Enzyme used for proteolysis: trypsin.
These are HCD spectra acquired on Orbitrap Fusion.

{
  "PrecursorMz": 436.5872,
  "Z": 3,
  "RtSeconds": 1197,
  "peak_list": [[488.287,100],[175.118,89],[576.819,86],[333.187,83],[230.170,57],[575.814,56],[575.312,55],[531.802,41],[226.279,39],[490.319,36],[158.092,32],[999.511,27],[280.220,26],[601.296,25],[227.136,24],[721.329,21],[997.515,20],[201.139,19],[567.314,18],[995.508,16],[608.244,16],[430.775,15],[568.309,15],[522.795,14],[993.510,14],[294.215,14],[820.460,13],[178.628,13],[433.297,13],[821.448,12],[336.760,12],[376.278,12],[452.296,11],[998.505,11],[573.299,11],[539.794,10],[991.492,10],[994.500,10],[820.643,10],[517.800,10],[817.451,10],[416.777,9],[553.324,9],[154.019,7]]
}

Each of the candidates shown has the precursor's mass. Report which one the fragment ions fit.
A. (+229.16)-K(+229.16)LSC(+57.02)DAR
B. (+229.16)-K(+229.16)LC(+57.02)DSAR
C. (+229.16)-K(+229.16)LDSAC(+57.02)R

B fits best.

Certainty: almost certain, 99%
Identified fragments:
175.118 y1 +R
333.187 y3 +SA
608.244 y5 +C(+57.02)D
721.329 y6 +L
294.215 b1(2+) +(+229.16)-K(+229.16)
430.775 b3(2+) +LC(+57.02)
488.287 b4(2+) +D
531.802 b5(2+) +S
158.092 y1-NH3
522.795 b5-H2O(2+)
230.170 whole tag